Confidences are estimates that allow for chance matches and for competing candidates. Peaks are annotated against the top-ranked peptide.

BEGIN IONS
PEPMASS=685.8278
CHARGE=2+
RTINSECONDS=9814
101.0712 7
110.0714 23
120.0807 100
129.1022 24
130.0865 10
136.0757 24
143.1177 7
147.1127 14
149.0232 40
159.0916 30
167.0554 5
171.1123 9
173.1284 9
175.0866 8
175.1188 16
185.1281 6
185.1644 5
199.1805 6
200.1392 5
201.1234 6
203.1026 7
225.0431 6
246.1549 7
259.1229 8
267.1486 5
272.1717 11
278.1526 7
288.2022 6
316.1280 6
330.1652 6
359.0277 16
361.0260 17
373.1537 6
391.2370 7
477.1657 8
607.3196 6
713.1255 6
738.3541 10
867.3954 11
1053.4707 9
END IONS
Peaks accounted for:
- 147.11: y1
- 278.15: y2
- 391.24: y3
- 607.32: y5
- 738.35: y6
- 867.40: y7
- 1053.47: y8
- 171.11: b2
- 129.10: y1-H2O
- 130.09: y1-NH3
- 143.12: a2
- 316.13: int WE
- 330.17: int SEL
- 477.17: int EMSE
- 120.08: Imm-F
- 159.09: Imm-W
Proposed peptide: IGFWEMSELMK, probability 99%
PTMs: none
Calculated mass: 1369.6410 Da
Mass error: +0.0 ppm

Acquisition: Sample source (organism): Schistosoma mansoni. Proteins were proteolysed with trypsin.